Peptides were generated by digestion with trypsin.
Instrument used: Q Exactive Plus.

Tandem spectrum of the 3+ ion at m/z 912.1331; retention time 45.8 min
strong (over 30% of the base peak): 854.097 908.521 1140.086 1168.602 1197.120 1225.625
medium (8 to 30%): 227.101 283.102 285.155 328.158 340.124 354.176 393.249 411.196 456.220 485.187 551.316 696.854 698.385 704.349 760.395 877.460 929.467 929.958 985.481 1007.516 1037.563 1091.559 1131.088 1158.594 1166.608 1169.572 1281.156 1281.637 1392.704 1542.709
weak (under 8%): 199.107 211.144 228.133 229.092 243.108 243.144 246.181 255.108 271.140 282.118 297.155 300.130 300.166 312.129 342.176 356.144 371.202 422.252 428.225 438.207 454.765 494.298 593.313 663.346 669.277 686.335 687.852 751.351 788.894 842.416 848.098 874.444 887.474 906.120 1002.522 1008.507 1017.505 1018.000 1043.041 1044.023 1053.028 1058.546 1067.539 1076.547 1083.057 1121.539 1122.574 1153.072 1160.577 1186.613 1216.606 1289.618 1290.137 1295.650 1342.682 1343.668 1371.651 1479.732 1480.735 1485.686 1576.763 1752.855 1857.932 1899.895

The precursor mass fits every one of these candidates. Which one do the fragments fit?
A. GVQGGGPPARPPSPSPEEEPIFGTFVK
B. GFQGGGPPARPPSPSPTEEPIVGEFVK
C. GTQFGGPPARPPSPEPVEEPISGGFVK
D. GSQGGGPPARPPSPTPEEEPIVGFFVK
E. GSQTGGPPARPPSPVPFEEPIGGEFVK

A - GVQGGGPPARPPSPSPEEEPIFGTFVK.

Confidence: 0.99
Annotation:
1225.63 y24²⁺
1140.09 y21²⁺
908.52 y8
1168.60 y22²⁺
1197.12 y23²⁺
1091.56 y20²⁺
696.85 y12²⁺
698.39 y6
1392.70 y12
285.16 b3
929.47 y17²⁺
551.32 y5
1131.09 y21-H2O²⁺
485.19 internal-PEEE
1166.61 y10
1158.59 b13
877.46 b10
1007.52 y18²⁺
393.25 y3
456.22 b6
1037.56 y9
227.10 internal-PE
428.23 a6
1857.93 y17
1043.04 y19²⁺
1342.68 b15
342.18 b4
1216.61 y24-H2O²⁺
300.13 internal-QGGG
1295.65 y11
246.18 y2
494.30 y4
906.12 prec-H2O³⁺
356.14 internal-PEE
1083.06 y20-NH3²⁺
1480.74 y13 iso1
788.89 y14²⁺
1479.73 y13
228.13 internal-VQ
199.11 internal-PE-CO
243.11 internal-QGG
438.21 b6-H2O
454.77 y8²⁺
211.14 internal-PI
663.35 internal-PIFGTF
422.25 internal-PPAR
687.85 y12-H2O²⁺